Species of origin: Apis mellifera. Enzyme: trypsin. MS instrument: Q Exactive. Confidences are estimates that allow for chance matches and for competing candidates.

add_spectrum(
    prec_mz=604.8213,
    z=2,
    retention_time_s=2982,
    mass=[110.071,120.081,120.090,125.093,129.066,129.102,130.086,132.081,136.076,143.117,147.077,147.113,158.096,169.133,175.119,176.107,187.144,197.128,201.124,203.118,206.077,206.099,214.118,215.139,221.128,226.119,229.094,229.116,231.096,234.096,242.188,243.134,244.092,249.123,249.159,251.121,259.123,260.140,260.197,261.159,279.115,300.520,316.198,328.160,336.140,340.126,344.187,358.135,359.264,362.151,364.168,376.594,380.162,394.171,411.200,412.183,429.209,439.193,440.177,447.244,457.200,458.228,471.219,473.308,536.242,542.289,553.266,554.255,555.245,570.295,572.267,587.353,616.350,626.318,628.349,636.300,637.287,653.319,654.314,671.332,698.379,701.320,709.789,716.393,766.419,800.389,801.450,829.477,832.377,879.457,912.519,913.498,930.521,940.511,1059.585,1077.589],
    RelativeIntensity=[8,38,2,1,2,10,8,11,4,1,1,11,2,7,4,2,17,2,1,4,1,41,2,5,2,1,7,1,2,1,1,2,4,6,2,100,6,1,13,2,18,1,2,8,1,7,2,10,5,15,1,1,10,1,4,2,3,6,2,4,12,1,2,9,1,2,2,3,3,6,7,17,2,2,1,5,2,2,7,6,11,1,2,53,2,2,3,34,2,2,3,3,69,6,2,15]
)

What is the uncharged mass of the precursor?
1207.628 Da, obtained as 2 × (m/z − 1.00728).

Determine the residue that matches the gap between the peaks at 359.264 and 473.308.
The residue matching the gap of 114.044 is asparagine (N), residue mass 114.043.

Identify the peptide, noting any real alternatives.
MFTIENNVLK (confidence 99%)

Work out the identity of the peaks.
120.081 imm F, 129.102 y(1)-H2O+, 130.086 y(1)-NH3+, 147.113 y(1)+, 187.144 internal TI-CO, 197.128 internal TI-H2O, 214.118 internal NV, 215.139 internal TI, 221.128 internal FT-CO, 229.094 internal NN, 242.188 y(2)-H2O+, 243.134 internal IE, 244.092 internal EN, 249.123 internal FT, 251.121 a(2)+, 260.197 y(2)+, 279.115 b(2)+, 328.160 internal NNV, 340.126 internal ENN-H2O, 358.135 internal ENN, 359.264 y(3)+, 362.151 b(3)-H2O+, 380.162 b(3)+, 457.200 internal ENNV, 458.228 internal TIEN, 471.219 internal IENN, 473.308 y(4)+, 587.353 y(5)+, 698.379 y(6)-H2O+, 716.393 y(6)+, 829.477 y(7)+, 912.519 y(8)-H2O+, 913.498 y(8)-NH3+, 930.521 y(8)+, 1059.585 y(9)-H2O+, 1077.589 y(9)+

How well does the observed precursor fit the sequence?
The expected m/z is 604.8208, making the error +0.8 ppm.